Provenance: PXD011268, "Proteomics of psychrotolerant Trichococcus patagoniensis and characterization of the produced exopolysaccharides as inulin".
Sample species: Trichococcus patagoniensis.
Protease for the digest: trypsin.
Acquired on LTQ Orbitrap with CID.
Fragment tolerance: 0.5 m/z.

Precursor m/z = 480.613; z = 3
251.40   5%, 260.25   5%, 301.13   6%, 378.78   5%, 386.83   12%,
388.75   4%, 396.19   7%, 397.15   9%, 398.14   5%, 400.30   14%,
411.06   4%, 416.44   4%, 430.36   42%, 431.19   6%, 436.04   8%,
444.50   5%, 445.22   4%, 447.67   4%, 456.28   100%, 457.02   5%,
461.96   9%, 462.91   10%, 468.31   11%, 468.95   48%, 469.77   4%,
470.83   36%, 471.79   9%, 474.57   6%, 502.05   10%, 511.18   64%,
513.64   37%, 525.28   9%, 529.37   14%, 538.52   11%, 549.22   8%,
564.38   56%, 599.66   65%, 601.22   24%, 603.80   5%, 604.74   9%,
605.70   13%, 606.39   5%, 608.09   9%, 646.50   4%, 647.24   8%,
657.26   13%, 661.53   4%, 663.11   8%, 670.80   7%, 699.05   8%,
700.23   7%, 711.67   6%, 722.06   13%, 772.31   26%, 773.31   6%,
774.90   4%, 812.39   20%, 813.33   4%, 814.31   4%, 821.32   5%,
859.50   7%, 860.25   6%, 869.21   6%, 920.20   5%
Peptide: QLATDPNVVVQKK
P(correct): 0.99
Mods: none
Chemical formula: C63H110N18O20
Calculated mass: 1438.8144 Da
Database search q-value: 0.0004
Annotated peaks:
b4-NH3	397.15
y11(3+)	400.30
y8(2+)	456.28
y4	502.05
b5-H2O	511.18
y9(2+)	513.64
y10(2+)	564.38
y11(2+)	599.66
y5	601.22
b6-H2O	608.09
b12(2+) or y12-H2O(2+)	647.24
y7	814.31
b8-H2O	821.32